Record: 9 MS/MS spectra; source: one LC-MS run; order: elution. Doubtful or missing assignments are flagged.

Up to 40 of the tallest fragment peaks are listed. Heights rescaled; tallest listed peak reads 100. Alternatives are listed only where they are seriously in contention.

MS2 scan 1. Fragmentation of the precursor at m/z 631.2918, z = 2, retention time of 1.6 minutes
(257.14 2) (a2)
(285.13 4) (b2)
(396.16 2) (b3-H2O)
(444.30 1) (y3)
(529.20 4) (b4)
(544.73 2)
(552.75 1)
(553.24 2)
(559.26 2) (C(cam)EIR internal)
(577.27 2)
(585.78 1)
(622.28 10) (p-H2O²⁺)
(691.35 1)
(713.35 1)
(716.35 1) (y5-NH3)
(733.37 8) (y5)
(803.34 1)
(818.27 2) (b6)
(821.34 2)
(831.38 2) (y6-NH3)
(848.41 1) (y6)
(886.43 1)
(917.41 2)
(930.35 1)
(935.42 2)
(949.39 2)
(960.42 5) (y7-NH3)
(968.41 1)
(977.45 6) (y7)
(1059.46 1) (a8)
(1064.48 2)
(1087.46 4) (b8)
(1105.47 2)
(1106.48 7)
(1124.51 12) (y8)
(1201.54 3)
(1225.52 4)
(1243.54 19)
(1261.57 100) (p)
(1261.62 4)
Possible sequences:
1. HFEDC(cam)EIRR (prob. 99%)
Calculated monoisotopic mass: 1260.5670 Da | Source protein: Alpha-2-HS-glycoprotein-like (LOC116058870, A0A8D0AE30)

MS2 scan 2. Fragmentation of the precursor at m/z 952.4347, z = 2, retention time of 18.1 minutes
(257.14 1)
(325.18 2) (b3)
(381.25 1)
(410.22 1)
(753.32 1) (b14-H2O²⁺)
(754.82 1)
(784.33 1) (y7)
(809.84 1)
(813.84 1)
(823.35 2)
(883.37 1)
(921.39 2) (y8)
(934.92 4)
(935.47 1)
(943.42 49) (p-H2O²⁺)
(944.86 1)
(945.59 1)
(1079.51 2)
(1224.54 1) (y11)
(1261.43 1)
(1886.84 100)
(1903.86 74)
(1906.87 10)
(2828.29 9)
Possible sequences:
1. QPVMSHFGVHC(cam)GADHPK (prob. 90%)
Calculated monoisotopic mass: 1902.8618 Da | Source protein: trypsin (cfi, A0A8D0DBK5)

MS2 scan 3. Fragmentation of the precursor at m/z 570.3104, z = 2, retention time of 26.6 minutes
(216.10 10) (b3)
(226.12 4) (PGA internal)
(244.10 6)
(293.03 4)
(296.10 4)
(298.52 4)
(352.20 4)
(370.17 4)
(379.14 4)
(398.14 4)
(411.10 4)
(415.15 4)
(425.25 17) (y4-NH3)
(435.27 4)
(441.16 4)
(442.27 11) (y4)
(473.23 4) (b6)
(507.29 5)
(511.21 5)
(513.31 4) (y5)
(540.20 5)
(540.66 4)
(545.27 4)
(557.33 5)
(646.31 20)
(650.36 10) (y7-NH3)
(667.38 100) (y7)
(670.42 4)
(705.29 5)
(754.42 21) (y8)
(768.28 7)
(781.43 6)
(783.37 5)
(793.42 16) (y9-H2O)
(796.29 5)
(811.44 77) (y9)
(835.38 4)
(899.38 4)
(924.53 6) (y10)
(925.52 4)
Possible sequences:
1. SGALGSPGAPAVR (prob. 99%)
Calculated monoisotopic mass: 1138.6095 Da | Source protein: Low-density lipoprotein receptor-related protein 2-like (LOC116048902, A0A8C9XQ48)

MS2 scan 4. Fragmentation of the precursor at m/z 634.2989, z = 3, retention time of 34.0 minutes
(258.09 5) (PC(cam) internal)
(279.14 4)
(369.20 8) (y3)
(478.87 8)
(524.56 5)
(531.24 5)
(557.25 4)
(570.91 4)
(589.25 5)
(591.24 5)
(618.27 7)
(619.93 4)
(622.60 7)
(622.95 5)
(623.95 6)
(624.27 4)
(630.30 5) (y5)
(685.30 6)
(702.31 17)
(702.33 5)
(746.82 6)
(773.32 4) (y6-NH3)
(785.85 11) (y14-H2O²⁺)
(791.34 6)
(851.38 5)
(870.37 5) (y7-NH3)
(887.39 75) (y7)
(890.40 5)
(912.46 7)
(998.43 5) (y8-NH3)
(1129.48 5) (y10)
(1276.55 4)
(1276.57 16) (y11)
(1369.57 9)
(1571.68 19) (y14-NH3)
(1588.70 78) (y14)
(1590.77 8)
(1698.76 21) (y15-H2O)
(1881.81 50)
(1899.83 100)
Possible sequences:
1. LAQPSQFGGQPC(cam)NFHGR (prob. 90%)
Calculated monoisotopic mass: 1899.8798 Da | Source protein: Complement component C8 beta chain (LOC116045616, A0A8D0AA01)

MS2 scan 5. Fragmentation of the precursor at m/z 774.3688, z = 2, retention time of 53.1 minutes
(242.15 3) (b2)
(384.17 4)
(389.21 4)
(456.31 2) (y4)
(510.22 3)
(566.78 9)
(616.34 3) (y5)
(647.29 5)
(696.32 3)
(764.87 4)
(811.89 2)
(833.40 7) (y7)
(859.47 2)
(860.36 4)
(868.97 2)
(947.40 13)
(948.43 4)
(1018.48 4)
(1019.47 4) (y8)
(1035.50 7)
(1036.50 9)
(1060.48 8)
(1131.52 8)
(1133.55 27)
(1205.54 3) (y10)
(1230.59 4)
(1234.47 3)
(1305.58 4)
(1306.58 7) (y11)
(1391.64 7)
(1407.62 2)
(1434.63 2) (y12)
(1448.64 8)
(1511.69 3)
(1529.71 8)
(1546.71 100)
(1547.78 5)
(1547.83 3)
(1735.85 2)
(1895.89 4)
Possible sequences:
1. LQTGEWGC(cam)C(cam)PLVK (prob. 90%)
Calculated monoisotopic mass: 1546.7272 Da | Source protein: Granulin b (grnb, A0A8C9X789)

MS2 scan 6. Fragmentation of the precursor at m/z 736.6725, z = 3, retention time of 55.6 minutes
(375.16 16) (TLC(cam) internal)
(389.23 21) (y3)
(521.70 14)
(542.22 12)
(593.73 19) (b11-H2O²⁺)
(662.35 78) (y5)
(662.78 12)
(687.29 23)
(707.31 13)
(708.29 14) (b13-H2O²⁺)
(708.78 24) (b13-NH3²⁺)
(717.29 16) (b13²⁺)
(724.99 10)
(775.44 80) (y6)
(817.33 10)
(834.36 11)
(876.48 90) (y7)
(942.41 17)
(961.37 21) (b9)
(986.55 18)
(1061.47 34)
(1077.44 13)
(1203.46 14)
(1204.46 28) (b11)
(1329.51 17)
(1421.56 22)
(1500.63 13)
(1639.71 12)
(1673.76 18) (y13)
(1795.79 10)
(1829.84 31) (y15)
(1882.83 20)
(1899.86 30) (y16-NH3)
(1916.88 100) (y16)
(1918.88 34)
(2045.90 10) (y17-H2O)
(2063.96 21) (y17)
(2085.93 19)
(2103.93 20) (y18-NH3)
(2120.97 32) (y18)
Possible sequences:
1. SGFSGVHC(cam)EQDQTLC(cam)ILEK (prob. 99%)
Calculated monoisotopic mass: 2206.9987 Da | Source protein: Protein Z, vitamin K-dependent plasma glycoprotein a (proza, A0A8C9XU41)

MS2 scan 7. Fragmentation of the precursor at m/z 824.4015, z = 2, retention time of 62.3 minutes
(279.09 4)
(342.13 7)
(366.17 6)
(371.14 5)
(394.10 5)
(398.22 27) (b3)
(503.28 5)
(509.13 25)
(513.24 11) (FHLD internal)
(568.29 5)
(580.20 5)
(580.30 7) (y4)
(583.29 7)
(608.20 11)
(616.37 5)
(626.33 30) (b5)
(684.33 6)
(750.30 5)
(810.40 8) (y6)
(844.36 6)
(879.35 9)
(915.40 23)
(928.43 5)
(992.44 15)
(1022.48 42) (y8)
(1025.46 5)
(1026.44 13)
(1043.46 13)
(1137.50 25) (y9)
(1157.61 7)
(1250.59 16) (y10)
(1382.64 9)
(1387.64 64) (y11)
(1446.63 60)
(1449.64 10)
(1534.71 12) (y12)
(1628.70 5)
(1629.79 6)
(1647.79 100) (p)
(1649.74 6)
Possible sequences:
1. LFHLDPDTEYEIR (prob. 99%)
Calculated monoisotopic mass: 1646.7940 Da | Source protein: Receptor-type tyrosine-protein phosphatase kappa (ptprk, A0A8C9Z7H3)

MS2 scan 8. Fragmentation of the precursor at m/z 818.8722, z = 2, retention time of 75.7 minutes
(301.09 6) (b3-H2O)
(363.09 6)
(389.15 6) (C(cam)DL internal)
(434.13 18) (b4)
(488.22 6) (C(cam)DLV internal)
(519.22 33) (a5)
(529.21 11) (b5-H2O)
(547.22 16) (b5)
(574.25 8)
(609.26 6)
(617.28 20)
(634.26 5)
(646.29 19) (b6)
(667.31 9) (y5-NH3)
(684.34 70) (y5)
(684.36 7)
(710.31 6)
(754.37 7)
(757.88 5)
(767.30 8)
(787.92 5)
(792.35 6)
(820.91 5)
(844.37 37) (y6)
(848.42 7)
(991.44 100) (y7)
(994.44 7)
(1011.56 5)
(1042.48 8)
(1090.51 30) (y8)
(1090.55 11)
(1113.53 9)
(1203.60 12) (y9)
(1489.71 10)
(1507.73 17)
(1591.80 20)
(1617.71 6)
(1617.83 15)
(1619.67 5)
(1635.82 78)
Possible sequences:
1. ASC(cam)DLVFC(cam)PPWER (prob. 90%)
Calculated monoisotopic mass: 1635.7174 Da | Source protein: trypsin (cfi, A0A8D0DBK5)

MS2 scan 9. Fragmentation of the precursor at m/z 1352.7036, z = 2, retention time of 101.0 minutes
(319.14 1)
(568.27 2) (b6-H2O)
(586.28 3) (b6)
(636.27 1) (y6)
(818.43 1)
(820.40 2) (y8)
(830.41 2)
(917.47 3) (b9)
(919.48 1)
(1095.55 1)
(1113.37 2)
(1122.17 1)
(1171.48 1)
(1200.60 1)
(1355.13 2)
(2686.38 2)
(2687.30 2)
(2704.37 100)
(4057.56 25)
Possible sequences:
1. EAATNVFLAPVSVTAALTQLAMGGSER (prob. 60%)
2. none of these (prob. 40%)

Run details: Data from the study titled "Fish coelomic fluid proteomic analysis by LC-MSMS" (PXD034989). Cleaved with trypsin. The mass spectrometer was timsTOF Pro.